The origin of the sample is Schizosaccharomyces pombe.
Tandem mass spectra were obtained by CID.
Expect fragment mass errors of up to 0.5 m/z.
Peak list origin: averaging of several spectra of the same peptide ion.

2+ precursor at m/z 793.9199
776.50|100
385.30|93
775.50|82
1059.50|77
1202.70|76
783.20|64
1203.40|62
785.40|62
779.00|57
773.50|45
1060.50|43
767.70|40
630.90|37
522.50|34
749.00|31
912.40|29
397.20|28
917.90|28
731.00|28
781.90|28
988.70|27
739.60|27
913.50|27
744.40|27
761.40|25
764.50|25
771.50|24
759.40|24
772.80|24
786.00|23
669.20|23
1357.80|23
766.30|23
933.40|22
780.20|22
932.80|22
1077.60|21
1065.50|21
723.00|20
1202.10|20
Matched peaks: y3 +PIR at 385.30 | y4 +H at 522.50 | y5 +F at 669.20 | y6 +N at 783.20 | y7 +E at 912.40 | y8 +F at 1059.50 | b9 at 1065.50 | b10 +H at 1202.70 | b4-18 at 397.20 | parent-18(2+) at 785.40 | y8 isotope at 1060.50
ID: DVLSLFENFHPIR
Est. probability: 0.99
Not ruled out: none found
Bond coverage: 6 of 12